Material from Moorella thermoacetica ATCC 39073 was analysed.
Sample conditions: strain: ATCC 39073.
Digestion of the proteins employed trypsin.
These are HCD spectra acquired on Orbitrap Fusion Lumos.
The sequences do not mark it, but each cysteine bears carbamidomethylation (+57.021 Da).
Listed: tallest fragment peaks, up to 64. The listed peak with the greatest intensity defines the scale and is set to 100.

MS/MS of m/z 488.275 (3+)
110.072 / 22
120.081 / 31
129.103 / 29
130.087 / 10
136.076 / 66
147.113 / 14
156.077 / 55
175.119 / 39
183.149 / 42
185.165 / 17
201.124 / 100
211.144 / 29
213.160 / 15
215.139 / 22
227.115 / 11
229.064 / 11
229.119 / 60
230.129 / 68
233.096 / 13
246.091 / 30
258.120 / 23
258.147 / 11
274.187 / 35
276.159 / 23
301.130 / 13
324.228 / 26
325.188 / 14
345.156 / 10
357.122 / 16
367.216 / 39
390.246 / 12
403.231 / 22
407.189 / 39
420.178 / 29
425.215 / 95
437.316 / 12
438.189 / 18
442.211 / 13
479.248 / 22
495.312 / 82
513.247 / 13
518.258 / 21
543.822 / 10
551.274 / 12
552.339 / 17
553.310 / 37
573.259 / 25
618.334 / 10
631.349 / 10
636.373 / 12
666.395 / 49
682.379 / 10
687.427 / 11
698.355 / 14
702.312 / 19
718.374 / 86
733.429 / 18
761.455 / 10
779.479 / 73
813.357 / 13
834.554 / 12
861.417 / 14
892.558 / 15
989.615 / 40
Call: VEMNPILLKPTAH, probability 0.99
Intensity explained: 40%; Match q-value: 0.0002; Neutral mass: 1461.803 Da
Peaks accounted for:
110.072 imm H
156.077 y1
201.124 a2
227.115 y2
229.119 b2
324.228 internal PIL
325.188 y6-17^2+
390.246 y7^2+
425.215 y4
437.316 internal PILL
495.312 y9^2+
543.822 y10-17^2+
553.310 y5
666.395 y6
682.379 y12^2+
779.479 y7
892.558 y8
989.615 y9